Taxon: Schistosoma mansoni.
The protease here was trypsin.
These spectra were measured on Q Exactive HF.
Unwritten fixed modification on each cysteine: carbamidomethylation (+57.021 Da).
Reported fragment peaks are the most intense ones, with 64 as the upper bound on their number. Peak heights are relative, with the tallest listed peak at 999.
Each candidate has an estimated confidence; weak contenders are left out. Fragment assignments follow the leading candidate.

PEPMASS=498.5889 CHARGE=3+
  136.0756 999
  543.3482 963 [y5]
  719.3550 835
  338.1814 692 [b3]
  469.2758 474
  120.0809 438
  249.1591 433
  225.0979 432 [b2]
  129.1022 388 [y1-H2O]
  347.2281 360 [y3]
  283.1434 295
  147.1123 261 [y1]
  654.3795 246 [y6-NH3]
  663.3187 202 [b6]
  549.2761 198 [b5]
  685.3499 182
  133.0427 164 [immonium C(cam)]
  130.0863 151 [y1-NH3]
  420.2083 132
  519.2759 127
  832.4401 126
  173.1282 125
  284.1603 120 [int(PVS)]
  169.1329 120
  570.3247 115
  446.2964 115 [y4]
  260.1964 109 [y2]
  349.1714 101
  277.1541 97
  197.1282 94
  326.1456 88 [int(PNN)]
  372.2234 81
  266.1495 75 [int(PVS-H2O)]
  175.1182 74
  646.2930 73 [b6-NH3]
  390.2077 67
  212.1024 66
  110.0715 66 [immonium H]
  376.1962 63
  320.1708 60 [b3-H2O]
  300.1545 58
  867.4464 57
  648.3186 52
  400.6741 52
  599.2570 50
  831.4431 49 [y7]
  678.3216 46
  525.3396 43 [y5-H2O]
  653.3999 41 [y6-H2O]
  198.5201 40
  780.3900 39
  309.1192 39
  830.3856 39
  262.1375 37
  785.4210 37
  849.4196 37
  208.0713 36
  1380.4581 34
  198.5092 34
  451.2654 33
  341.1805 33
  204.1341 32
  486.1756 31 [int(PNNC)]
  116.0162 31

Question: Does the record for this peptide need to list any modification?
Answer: No.

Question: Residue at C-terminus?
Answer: The residue is lysine (K).

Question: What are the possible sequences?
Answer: SHLPNNCQPVSLK (99%)
Another precursor seems to contribute: YLAEVASDK/2 at m/z 498.25, with y2 262.14, b2 277.15, y3 349.17, y4 420.21, y5 519.28, y6 648.32, y7 719.36, y8 832.44